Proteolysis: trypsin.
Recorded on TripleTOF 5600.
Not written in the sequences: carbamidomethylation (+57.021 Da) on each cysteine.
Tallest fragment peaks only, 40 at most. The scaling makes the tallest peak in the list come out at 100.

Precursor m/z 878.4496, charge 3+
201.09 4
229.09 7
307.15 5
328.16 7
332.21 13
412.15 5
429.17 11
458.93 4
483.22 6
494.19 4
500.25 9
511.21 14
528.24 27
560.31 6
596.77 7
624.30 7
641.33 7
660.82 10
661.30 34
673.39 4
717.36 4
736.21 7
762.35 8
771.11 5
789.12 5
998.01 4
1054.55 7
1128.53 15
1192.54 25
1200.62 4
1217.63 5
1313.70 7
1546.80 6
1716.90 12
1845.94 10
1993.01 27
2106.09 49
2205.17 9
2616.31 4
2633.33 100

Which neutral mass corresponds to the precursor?
Neutral mass = 3 × (m/z − 1.00728) = 2632.327 Da.

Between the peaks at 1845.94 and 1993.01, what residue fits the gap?
The difference is 147.07, which corresponds to phenylalanine (F), residue mass 147.07.

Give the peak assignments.
307.15 = y2 | 661.30 = y6 | 762.35 = y7 | 1192.54 = y11 | 596.77 = y11^2 | 660.82 = y12^2 | 717.36 = y13^2 | 1546.80 = y14 | 1716.90 = y16 | 1845.94 = y17 | 1993.01 = y18 | 2106.09 = y19 | 2205.17 = y20 | 201.09 = b2 | 429.17 = b4 | 528.24 = b5 | 641.33 = b6 | 1200.62 = b11 | 1313.70 = b12 | 1128.53 = y11-CH4SO | 412.15 = b4-NH3 | 511.21 = b5-NH3 | 624.30 = b6-NH3 | 500.25 = a5 | 2633.33 = precursor | 229.09 = NN internal | 328.16 = NNV internal

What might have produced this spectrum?
AENNVLFEGILLKPSM(ox)VTPGAECK
Conf.: very strong, 98%

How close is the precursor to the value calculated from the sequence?
The calculated value is m/z 878.4486, and the resulting error is +1.1 ppm.

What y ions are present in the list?
y2, y6, y7, y11, y12, y13, y14, y16, y17, y18, y19 and y20.